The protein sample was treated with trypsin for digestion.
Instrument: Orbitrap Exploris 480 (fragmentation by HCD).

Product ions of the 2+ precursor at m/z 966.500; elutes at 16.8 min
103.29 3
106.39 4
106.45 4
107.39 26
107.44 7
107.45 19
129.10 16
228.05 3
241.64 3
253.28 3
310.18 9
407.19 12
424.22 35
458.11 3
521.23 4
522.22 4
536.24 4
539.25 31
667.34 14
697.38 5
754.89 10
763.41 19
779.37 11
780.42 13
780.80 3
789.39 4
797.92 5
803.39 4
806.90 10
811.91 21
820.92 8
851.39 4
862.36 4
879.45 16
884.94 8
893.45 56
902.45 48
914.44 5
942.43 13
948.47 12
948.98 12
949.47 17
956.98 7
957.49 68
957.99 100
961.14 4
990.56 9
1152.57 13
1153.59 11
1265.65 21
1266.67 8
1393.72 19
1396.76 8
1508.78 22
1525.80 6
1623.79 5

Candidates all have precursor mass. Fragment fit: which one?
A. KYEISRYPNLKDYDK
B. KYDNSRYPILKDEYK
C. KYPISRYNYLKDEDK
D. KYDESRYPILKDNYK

Option: D; peptide: KYDESRYPILKDNYK.

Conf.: 99%
Fragment matches: 957.99 parent-NH3(2+), 957.49 parent-H2O(2+), 893.45 b14(2+), 902.45 y14(2+), 424.22 y3, 539.25 y4, 1508.78 b12, 811.91 b13(2+), 1265.65 b10, 763.41 y12(2+), 129.10 y1-H2O, 667.34 y5, 942.43 b7, 780.42 y6, 1152.57 b9, 407.19 b3, 779.37 b6, 754.89 b12(2+), 990.56 y8, 310.18 y2, 1396.76 y11, 820.92 y13(2+), 884.94 b14-NH3(2+), 1525.80 y12, 697.38 b11(2+), 1623.79 y13-NH3, 914.44 a7, 803.39 b13-NH3(2+), 521.23 y4-H2O, 522.22 y4-NH3, 536.24 b4